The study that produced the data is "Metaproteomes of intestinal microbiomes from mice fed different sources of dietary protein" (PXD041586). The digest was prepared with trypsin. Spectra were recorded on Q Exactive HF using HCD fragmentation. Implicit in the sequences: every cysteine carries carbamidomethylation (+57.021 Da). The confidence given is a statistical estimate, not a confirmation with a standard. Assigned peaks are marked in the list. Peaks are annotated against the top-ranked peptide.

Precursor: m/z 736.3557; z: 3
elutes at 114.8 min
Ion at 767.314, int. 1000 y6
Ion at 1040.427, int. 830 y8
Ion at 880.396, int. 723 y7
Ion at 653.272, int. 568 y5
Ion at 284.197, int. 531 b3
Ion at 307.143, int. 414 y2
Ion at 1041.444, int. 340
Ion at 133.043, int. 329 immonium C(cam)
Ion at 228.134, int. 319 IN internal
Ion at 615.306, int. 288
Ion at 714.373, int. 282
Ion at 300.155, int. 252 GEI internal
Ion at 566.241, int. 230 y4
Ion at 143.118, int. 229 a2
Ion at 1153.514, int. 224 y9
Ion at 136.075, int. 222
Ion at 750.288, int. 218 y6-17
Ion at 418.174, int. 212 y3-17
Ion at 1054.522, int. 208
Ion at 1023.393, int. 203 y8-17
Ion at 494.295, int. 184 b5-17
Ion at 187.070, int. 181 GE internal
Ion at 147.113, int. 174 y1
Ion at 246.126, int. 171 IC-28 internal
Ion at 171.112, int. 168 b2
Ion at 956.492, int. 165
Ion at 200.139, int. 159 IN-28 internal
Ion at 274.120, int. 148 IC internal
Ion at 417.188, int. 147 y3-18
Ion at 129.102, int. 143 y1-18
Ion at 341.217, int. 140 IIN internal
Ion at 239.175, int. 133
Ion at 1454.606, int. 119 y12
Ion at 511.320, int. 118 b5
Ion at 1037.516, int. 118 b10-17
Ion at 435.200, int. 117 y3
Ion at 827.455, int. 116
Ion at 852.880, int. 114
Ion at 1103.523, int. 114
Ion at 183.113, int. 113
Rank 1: GLIINLEDGEICLNSMQCK
Posterior probability: 99%
Other candidates: none found
Calculated monoisotopic mass: 2206.0432 Da; Mass error: +0.9 ppm; Intensity explained: 80%; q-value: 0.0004; Source protein: Colipase (Clps, Q9CQC2); Observed mass: 2206.045 Da; Stretches of unproven order: G1-L2, I4-N5, L6-E7, D8-E10